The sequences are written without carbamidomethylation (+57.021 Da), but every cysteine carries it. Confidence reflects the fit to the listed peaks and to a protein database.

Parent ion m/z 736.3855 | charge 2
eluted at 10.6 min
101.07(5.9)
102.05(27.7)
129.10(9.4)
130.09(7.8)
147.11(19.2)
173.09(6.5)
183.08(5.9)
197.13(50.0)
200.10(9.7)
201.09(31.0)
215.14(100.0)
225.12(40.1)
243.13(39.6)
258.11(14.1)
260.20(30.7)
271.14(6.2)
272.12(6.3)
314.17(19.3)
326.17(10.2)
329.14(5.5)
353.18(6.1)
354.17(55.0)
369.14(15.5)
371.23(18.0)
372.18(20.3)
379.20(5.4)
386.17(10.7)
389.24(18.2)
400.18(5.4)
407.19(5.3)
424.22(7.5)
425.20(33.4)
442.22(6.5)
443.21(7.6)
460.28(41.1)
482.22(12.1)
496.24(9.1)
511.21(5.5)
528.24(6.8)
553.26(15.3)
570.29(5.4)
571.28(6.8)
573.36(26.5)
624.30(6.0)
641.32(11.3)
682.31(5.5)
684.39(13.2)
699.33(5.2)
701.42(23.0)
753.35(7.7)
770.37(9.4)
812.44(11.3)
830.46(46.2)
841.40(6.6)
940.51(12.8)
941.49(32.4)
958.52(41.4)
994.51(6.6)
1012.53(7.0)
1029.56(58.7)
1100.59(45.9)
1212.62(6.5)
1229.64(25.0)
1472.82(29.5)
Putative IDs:
* ELEAAQEQLAELK (99%)
Chemical formula: C63H106N16O24
Calculated monoisotopic mass: 1470.7566 Da
Precursor mass error: -0.1 ppm
Explained intensity: 79%
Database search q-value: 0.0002
Measured neutral mass: 1470.756 Da
Order not fixed by the main ion series: E1-L2
Annotation:
101.07(5.9) "immonium Q"
102.05(27.7) "a1"
129.10(9.4) "y1-H2O"
130.09(7.8) "y1-NH3"
147.11(19.2) "y1"
173.09(6.5) "int(EA-CO)"
183.08(5.9) "int(EA-H2O)"
197.13(50.0) "?"
200.10(9.7) "int(AQ)"
201.09(31.0) "int(EA)"
215.14(100.0) "a2"
225.12(40.1) "b2-H2O"
243.13(39.6) "b2"
258.11(14.1) "int(QE)"
260.20(30.7) "y2"
271.14(6.2) "int(AAQ)"
272.12(6.3) "int(EAA)"
314.17(19.3) "int(LEA)"
326.17(10.2) "?"
329.14(5.5) "int(AQE)"
353.18(6.1) "?"
354.17(55.0) "b3-H2O"
369.14(15.5) "?"
371.23(18.0) "y3-H2O"
372.18(20.3) "b3"
379.20(5.4) "?"
386.17(10.7) "int(QEQ)"
389.24(18.2) "y3"
400.18(5.4) "int(EAAQ)"
407.19(5.3) "?"
424.22(7.5) "?"
425.20(33.4) "b4-H2O"
442.22(6.5) "?"
443.21(7.6) "b4"
460.28(41.1) "y4"
482.22(12.1) "?"
496.24(9.1) "b5-H2O"
511.21(5.5) "?"
528.24(6.8) "?"
553.26(15.3) "?"
570.29(5.4) "?"
571.28(6.8) "?"
573.36(26.5) "y5"
624.30(6.0) "b6-H2O"
641.32(11.3) "?"
682.31(5.5) "?"
684.39(13.2) "y6-NH3"
699.33(5.2) "?"
701.42(23.0) "y6"
753.35(7.7) "b7-H2O"
770.37(9.4) "?"
812.44(11.3) "?"
830.46(46.2) "y7"
841.40(6.6) "?"
940.51(12.8) "y8-H2O"
941.49(32.4) "y8-NH3"
958.52(41.4) "y8"
994.51(6.6) "?"
1012.53(7.0) "y9-NH3"
1029.56(58.7) "y9"
1100.59(45.9) "y10"
1212.62(6.5) "?"
1229.64(25.0) "y11"
1472.82(29.5) "?"

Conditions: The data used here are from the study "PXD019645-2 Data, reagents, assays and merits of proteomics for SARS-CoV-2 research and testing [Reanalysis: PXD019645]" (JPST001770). Protein digestion was performed with trypsin. Instrument for these spectra: Orbitrap Fusion Lumos.